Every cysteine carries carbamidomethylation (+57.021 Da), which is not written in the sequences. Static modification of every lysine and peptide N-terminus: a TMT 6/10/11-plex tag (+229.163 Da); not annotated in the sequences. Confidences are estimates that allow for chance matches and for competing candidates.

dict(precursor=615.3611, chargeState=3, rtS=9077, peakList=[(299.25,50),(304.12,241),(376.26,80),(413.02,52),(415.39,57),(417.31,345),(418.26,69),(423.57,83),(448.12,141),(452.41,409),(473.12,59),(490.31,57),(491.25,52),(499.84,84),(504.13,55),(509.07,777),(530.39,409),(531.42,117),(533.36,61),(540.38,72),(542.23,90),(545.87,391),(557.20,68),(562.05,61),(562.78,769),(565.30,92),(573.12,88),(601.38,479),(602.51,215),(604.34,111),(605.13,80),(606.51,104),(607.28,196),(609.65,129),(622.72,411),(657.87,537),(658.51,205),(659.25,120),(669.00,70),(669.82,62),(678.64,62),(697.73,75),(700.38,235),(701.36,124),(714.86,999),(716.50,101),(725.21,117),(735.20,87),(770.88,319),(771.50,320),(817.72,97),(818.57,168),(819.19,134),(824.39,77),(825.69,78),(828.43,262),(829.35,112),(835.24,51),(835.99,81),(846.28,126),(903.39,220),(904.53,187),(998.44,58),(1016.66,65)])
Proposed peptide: FAPGLMGIQVAILER - confident, 99%
Modified residues: only the fixed ones
Calculated monoisotopic mass: 1843.0593 Da
Precursor error: +1.2 ppm
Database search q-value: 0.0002
From protein: Signal recognition particle subunit SRP72 (PAPYR_2409, A0ABQ8UQB0)
Location: 405-419
Measured neutral mass: 1843.061 Da
Peak assignments:
714.86  b_12++
509.07  b_8++
657.87  b_11++
601.38  y_5
622.72  b_10++
452.41  b_7++
530.39  y_4
417.31  y_3
770.88  b_13++
828.43  y_7 or b_6-H2O
304.12  y_2
700.38  y_6
903.39  b_7
602.51  y_5 M+1
448.12  b_2
609.65  precursor-H2O+++
846.28  b_6
701.36  y_6 M+1
531.42  y_4 M+1
565.30  y_10++
573.12  b_9++
499.84  y_9++ or b_8-H2O++
418.26  y_3 M+1
1016.66  b_8

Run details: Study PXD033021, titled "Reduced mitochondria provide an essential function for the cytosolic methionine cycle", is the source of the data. Source organism: Paratrimastix pyriformis. Conditions of this sample: material: cells; tmt channels: differential centrifugation subcellular fractions (LOPIT). The enzyme used for digestion was trypsin. The peptide ions were fragmented by CID; the mass spectrometer was Orbitrap Fusion. The fragment scans are low resolution (about ±0.5 m/z).